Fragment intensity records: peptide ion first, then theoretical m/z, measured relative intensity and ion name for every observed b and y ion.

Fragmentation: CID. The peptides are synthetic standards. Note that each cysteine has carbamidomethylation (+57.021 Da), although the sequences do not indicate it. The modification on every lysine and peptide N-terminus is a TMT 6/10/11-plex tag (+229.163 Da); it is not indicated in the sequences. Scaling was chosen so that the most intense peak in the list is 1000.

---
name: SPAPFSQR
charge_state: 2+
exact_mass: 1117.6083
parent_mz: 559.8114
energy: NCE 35
mz_array: [175.119,269.143,303.178,317.202,390.210,414.255,485.292,537.278,582.345,634.331,705.368,729.413,802.421,816.445,944.504]
intensity_array: [90,20,20,550,30,10,450,60,20,130,40,250,1000,120,140]
annotation: ["y1","y4++","y2","b1","y3","b2","b3","y4","b4","y5","y6","b5","y7","b6","b7"]

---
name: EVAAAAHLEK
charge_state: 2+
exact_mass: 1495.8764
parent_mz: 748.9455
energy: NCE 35
mz_array: [359.213,376.276,440.248,458.281,496.790,505.318,520.309,529.318,561.311,569.843,600.355,618.402,671.393,742.430,755.461,826.498,879.489,897.536,968.573,992.573,1039.610,1121.615,1138.678]
intensity_array: [360,840,110,310,20,500,30,410,80,110,470,390,1000,570,260,480,320,400,330,190,430,600,480]
annotation: ["b1","y1","b7++","b2","b8++","y2","y8++","b3","b9++","y9++","b4","y3","b5","b6","y4","y5","b7","y6","y7","b8","y8","b9","y9"]

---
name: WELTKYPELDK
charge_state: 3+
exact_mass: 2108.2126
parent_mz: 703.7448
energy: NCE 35
mz_array: [376.276,415.745,416.250,491.303,545.292,558.845,604.387,640.376,658.376,675.905,688.903,726.429,733.429,753.424,759.424,782.971,809.966,830.482,847.492,867.479,993.545,1116.682,1279.745]
intensity_array: [460,10,80,90,270,560,230,1000,80,170,160,130,60,360,60,330,50,640,230,800,140,30,30]
annotation: ["y1","y5++","b1","y2","b2","b5++","y3","b6++","b3","y7++","b7++","y8++","y4","b8++","b4","y9++","b9++","y5","y10++","b10++","y6","b5","b6"]

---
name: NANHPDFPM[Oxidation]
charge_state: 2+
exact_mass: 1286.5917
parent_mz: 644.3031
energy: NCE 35
mz_array: [263.106,333.680,344.213,410.174,415.250,439.720,513.254,529.293,561.780,622.254,666.352,759.313,763.405,878.432,944.393,1025.500,1122.553]
intensity_array: [680,20,20,270,30,260,800,130,620,740,1000,20,10,440,10,940,50]
annotation: ["y2","b4++","b1","y3","b2","b6++","b7++","b3","b8++","y5","b4","y6","b5","b6","y8","b7","b8"]

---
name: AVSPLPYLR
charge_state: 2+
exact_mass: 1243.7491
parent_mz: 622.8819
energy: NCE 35
mz_array: [175.119,274.663,288.203,301.207,400.276,451.266,487.308,548.319,584.361,661.403,697.445,758.456,845.488,944.556,957.561,1070.645]
intensity_array: [30,20,20,460,390,10,350,160,40,20,1000,440,580,430,280,220]
annotation: ["y1","y4++","y2","b1","b2","y3","b3","y4","b4","y5","b5","y6","y7","y8","b7","b8"]

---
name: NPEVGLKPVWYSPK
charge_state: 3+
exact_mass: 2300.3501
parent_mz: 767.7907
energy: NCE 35
mz_array: [344.213,376.276,473.328,553.316,560.361,570.308,598.874,647.400,669.377,696.934,723.424,726.398,731.945,788.487,789.974,816.997,839.482,866.532,871.506,909.503,915.022,931.053,979.579,1008.572,1105.624,1196.740]
intensity_array: [180,160,320,20,170,130,1000,50,80,250,250,60,140,30,300,130,80,210,260,210,250,10,770,30,410,40]
annotation: ["b1","y1","y2","y7++","y3","b3","b7++","b8++","b4","b9++","y4","b5","y8++","y9++","b10++","y10++","b6","y11++","b11++","y5","b12++","y12++","y13++","y6","y7","b7"]

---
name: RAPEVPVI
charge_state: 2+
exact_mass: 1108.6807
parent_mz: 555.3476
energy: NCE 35
mz_array: [231.170,328.223,342.206,386.271,391.740,427.292,440.266,457.308,489.800,653.387,683.404,724.424,782.472,978.593]
intensity_array: [20,260,300,60,210,60,490,70,1000,20,190,20,450,40]
annotation: ["y2","y3","b4++","b1","b5++","y4","b6++","b2","b7++","y6","b4","y7","b5","b7"]

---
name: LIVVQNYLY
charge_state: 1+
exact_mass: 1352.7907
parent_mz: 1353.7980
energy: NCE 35
mz_array: [456.338,555.407,572.271,654.475,782.534,799.398,896.577,1011.551,1059.640,1172.724]
intensity_array: [30,30,10,40,30,20,70,20,720,1000]
annotation: ["b2","b3","y4","b4","b5","y6","b6","y8","b7","b8"]

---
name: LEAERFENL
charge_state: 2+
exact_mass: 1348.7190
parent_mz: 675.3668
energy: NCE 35
mz_array: [343.254,414.742,472.297,488.277,543.334,552.798,609.819,807.400,828.478,878.437,1007.479,1104.589]
intensity_array: [130,174,239,65,130,435,1000,43,22,196,174,22]
annotation: ["b1","b5++","b2","b6++","b3","b7++","b8++","y6","b5","y7","y8","b7"]